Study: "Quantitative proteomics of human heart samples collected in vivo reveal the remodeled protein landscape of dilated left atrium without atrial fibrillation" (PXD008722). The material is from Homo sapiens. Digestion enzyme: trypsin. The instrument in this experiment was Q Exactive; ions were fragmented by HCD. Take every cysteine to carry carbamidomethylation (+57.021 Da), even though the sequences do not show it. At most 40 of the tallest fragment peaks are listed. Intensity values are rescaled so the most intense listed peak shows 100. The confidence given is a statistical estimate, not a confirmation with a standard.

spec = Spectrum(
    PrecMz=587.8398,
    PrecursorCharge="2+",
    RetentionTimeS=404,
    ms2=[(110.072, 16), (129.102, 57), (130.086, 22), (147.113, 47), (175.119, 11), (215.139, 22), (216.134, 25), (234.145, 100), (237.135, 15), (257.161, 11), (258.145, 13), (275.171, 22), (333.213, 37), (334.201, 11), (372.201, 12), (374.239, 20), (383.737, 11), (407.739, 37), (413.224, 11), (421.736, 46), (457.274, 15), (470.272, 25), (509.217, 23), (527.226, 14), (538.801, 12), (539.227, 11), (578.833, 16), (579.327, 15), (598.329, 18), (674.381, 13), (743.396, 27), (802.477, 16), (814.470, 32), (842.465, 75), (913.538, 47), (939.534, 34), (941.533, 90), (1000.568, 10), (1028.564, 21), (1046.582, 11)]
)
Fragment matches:
y1-H2O	129.102
y1-NH3	130.086
y1	147.113
y2-H2O	216.134
y2	234.145
int(KQ)	257.161
y3	333.213
b6²⁺	372.201
b7-NH3²⁺	413.224
b7²⁺	421.736
precursor-H2O²⁺	578.833
precursor-NH3²⁺	579.327
b6	743.396
a7	814.470
b7	842.465
a8	913.538
b8	941.533
y9-H2O	1000.568
b9	1028.564
Best match: RKQQMAVVSK
Assignment confidence: 90%
Modifications: none
Elemental formula: C49H91N17O14S
Calculated monoisotopic mass: 1173.6652 Da
Mass error: -0.1 ppm
Bond coverage: 4 of 9
Protein's organism: Homo sapiens
Measured neutral mass: 1173.665 Da